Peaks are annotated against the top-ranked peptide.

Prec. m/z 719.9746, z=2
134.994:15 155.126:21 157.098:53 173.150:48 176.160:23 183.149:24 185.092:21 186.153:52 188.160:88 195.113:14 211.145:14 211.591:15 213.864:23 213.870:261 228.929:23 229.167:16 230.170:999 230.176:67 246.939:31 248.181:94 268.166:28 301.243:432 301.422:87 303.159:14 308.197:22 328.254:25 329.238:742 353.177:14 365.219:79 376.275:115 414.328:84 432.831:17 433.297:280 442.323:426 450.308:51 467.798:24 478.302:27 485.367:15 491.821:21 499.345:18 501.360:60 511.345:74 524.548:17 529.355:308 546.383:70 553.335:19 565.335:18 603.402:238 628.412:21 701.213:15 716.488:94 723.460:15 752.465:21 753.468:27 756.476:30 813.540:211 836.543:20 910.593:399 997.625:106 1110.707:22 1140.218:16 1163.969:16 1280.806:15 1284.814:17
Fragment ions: 376.275 (y1 +K(tmt)) | 433.297 (y2 +G) | 546.383 (y3 +L) | 603.402 (y4 +G) | 716.488 (y5 +L) | 813.540 (y6 +P) | 910.593 (y7 +P) | 997.625 (y8 +S) | 1110.707 (y9 +I) | 329.238 (b1 +(tmt)-V) | 442.323 (b2 +I) | 529.355 (b3 +S) | 723.460 (b5 +PP) | 836.543 (b6 +L) | 511.345 (b3-H2O) | 301.243 (a1) | 414.328 (a2) | 501.360 (a3) | 157.098 (int SP-CO) | 183.149 (int PL-CO) | 185.092 (int SP) | 195.113 (int PP) | 211.145 (int PL) | 268.166 (int PLG) | 308.197 (int PPL) | 365.219 (int PPLG) | 478.302 (int PPLGL) | 230.170 (intact tag)
Possible sequences:
#1 (tmt)-VISPPLGLGK(tmt), probability 99%
Precursor mass error: +1.5 ppm
Bonds covered: 9 of 9
From protein: Voltage-dependent P/Q-type calcium channel subunit alpha-1A (Cacna1a, P97445)
Protein positions: 1809-1818
Species: Mus musculus
Order not fixed by the main ion series: none

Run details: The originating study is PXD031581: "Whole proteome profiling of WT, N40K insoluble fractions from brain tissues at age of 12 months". The sample is from Mus musculus. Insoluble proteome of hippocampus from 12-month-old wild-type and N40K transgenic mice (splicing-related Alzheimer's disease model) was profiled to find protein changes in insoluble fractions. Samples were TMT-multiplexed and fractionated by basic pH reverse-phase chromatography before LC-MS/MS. The proteins had been digested by trypsin. Precursors were fragmented using HCD; instrument: Q Exactive HF.